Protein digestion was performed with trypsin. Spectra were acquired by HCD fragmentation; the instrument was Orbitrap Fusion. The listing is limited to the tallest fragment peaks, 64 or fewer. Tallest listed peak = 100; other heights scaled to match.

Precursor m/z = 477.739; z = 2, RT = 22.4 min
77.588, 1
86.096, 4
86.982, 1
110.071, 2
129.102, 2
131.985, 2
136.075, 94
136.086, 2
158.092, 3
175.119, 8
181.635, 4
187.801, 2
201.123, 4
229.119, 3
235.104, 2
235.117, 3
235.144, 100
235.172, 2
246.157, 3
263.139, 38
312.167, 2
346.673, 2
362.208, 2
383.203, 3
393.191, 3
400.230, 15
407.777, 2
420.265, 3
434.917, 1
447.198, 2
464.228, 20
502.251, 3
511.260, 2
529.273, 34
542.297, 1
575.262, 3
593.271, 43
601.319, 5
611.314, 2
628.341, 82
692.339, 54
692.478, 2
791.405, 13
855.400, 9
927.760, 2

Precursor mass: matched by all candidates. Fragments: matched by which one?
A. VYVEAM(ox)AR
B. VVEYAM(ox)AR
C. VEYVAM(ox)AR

Choice A, VYVEAM(ox)AR. Looking at matched b and y ions, we get 10 for A, 5 for B and 6 for C.

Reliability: almost certain, 99%
Fragment annotation:
imm Y	136.08
y1-NH3	158.09
y1	175.12
internal VE-CO	201.12
internal VE	229.12
a2	235.14
y2	246.16
b2	263.14
y6++	346.67
b3	362.21
y3	393.19
y4-CH4SO	400.23
y4-NH3	447.20
y4	464.23
y5-CH4SO	529.27
y5-H2O	575.26
y5	593.27
y6-CH4SO	628.34
y6	692.34
y7-CH4SO	791.41
y7	855.40